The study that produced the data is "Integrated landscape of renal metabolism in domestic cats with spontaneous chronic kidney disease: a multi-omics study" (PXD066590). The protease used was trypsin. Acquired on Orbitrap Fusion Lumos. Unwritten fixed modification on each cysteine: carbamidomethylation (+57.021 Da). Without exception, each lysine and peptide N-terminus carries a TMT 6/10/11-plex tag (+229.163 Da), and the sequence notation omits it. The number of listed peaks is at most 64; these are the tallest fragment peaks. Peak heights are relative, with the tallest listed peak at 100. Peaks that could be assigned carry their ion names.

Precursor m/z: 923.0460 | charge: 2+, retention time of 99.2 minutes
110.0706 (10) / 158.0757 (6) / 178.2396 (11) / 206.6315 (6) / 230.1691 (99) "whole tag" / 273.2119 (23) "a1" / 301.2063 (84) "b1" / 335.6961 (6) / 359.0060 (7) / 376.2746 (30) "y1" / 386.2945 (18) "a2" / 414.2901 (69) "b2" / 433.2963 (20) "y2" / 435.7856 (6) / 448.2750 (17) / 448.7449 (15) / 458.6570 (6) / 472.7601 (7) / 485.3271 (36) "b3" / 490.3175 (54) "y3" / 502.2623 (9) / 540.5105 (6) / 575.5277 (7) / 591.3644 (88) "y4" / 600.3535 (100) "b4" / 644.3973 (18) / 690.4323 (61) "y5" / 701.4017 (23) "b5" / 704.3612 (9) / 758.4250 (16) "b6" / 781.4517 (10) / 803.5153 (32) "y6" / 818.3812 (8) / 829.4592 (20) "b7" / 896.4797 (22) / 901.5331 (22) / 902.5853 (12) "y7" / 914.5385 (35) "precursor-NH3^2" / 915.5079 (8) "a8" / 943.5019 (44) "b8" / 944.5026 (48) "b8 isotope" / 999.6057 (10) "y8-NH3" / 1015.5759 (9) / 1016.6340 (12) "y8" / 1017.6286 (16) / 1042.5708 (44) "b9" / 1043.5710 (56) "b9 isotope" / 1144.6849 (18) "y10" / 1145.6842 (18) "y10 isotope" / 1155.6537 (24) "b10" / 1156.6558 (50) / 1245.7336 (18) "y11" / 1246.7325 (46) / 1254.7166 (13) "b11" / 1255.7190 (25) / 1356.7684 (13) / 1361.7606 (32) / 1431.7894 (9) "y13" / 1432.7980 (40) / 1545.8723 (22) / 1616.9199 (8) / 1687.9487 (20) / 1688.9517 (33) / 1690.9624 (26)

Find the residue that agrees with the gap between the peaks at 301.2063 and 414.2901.
The interval measures 113.0838 and matches leucine or isoleucine (L/I), residue mass 113.0841.

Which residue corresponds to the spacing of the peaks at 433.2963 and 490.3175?
The match is glycine (G): gap 57.0212, residue mass 57.0215.

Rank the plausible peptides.
AIADTGANVIVTGGK - 99%

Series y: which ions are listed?
y1, y2, y3, y4, y5, y6, y7, y8, y10, y11 and y13.

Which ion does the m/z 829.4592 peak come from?
The peak at m/z 829.4592 is the ion b7, which here means the first 7 residues (AIADTGA), charge 1+.

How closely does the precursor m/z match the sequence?
That is an error of +0.1 ppm, since the calculated m/z is 923.0459.